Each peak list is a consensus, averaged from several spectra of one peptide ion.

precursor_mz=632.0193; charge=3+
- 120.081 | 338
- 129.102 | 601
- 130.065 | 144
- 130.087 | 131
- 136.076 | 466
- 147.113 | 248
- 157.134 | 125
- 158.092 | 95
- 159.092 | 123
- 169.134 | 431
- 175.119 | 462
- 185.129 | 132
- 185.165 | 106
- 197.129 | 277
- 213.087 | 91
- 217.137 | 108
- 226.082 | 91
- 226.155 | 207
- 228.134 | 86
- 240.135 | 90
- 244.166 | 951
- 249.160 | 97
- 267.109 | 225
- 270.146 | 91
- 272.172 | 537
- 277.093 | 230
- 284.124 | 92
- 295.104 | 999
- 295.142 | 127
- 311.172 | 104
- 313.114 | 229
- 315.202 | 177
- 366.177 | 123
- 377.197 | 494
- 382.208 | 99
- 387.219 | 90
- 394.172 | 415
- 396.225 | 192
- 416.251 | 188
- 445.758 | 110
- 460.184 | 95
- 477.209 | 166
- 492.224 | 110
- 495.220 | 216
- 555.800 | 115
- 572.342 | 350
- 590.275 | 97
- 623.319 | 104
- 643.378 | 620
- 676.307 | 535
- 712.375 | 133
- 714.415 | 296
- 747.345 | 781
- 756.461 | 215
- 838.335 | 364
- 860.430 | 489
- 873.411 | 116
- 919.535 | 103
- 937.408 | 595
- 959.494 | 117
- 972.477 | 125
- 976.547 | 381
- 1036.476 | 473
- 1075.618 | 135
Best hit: [Formyl]-EHVTKPVVGYIAGVTAPK [99%]
Chemical formula: C87H140N22O25
Protein match: Succinate--CoA ligase [ADP-forming] subunit alpha (sucD, P0AGE9)
What each peak is:
y1-H2O 129.102
y1-NH3 130.087
Y immonium 136.076
y1 147.113
y2-H2O 226.155
int AGV 228.134
y2 244.166
y5-H2O^2+ 249.160
a2 267.109
int TAP 270.146
b2-H2O 277.093
b2 295.104
y3 315.202
a3 366.177
b3 394.172
y4 416.251
b4-H2O 477.209
b4 495.220
y6 572.342
b5 623.319
y7 643.378
y8 756.461
y10 976.547
y11 1075.618

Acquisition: Species of origin: Escherichia coli. Fragmentation type: HCD.